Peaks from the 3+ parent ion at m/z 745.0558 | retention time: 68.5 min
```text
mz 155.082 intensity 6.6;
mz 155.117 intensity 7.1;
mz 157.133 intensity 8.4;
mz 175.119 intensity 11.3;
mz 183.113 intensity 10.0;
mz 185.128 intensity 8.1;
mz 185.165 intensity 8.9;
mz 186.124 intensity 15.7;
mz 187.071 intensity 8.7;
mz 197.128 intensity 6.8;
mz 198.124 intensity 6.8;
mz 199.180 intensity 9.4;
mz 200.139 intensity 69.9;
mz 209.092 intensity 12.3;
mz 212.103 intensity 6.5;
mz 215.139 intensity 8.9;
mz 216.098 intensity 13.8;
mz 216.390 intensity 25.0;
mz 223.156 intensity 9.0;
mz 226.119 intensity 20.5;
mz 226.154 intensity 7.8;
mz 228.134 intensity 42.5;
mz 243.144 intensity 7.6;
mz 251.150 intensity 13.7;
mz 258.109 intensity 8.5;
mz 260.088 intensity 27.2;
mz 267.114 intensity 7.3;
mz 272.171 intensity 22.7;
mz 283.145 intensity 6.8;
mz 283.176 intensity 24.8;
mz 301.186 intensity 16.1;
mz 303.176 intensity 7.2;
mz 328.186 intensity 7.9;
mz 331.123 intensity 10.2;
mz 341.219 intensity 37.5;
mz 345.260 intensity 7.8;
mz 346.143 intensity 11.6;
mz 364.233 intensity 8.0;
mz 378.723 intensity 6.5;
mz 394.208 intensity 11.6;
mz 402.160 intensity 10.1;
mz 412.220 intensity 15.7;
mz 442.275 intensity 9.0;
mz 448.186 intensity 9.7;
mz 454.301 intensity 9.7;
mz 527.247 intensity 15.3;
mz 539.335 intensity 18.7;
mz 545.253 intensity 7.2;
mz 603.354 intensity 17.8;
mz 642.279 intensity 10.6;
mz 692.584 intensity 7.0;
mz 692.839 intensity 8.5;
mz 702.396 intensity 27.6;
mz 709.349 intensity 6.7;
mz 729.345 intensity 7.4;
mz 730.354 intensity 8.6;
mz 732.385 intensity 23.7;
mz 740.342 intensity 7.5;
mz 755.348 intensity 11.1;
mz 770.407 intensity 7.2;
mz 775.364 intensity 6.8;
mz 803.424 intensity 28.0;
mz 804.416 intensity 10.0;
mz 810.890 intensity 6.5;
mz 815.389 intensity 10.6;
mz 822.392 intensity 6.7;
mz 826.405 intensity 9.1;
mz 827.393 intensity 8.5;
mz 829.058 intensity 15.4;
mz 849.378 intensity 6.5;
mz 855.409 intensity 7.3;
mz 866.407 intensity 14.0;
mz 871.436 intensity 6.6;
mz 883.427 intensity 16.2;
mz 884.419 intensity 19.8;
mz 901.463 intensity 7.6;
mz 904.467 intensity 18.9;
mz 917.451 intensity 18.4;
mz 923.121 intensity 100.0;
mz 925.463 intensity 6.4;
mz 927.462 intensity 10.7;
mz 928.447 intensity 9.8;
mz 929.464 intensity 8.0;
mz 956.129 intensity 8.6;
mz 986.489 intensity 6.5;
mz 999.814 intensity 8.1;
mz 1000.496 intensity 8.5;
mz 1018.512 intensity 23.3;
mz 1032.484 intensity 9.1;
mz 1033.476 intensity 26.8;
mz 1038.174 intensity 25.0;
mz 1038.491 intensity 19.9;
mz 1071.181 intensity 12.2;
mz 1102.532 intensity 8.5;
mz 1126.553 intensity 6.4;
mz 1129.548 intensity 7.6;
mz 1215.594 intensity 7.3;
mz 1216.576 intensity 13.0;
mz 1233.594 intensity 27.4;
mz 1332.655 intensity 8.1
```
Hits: {"NILITTNMVSQNTAESANALK": 0.99}
Modified residues: none | Error: +1.6 ppm | Share of listed intensity explained: 26% | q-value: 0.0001 | Protein match: Transcription initiation factor TFIID subunit 9 (Taf9, Q8VI33) | Residues: 223-243
Fragment assignments:
200.139 a2
228.134 b2
341.219 b3
803.424 y8
1233.594 y12
732.385 y7
1018.512 y10
904.467 y9
603.354 y6
1216.576 y12-17
402.160 internal ESAN
454.301 b4
448.186 internal TTNM
1000.496 y10-18
1332.655 y13
1129.548 y11-17
1215.594 y12-18

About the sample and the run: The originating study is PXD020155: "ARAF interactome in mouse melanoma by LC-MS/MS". This sample is of Mus musculus origin. The digestion used trypsin. Instrument = Q Exactive HF-X; fragmentation = HCD.